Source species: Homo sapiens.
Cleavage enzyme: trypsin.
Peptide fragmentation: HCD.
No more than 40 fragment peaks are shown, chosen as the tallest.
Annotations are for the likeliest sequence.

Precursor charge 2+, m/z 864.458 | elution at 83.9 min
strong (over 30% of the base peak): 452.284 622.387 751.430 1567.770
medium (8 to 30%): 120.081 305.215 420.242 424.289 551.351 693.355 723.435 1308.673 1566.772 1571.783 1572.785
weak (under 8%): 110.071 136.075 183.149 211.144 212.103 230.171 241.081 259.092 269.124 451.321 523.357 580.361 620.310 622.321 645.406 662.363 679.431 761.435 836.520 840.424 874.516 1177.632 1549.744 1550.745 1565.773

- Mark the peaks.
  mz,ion
645.406,y5+
1177.632,y10+
1308.673,y11+
420.242,b1+
622.321,b3+
693.355,b4+
840.424,b5+
620.310,b8++
120.081,Imm-F
305.215,intact tag

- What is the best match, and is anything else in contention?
  [+304.2071]-DMAAFNERPIIF
Estimated confidence: 99%
Alternatives: none

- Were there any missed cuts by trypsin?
  Missed sites: 0.